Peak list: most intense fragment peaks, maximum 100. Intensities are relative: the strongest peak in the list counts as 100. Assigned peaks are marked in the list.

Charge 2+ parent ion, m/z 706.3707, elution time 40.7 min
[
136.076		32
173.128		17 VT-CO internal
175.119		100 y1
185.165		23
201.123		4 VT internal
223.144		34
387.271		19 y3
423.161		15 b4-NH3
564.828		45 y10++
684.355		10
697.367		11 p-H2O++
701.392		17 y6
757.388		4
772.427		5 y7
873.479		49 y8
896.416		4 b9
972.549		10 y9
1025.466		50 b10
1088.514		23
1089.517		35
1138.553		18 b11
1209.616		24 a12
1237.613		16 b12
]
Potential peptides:
* (pyro)-QGDRVTAGQELVR	almost certain, 99%
Mods: cyclisation to pyroglutamate on the N-terminus
Elemental formula: C58H98N20O21
Calculated monoisotopic mass: 1410.7215 Da
Intensity explained: 72%
Backbone bonds with an ion: 9 of 12
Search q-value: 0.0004
Residues whose order the peaks leave open: Q1-D3, G8-Q9

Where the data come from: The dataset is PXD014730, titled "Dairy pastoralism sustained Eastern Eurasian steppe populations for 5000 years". The sample: organism: Homo sapiens (ancient); material: dental calculus; extract: demineralized, SP3 protein extraction. The peptides come from proteins digested with trypsin. Source instrument: Q Exactive.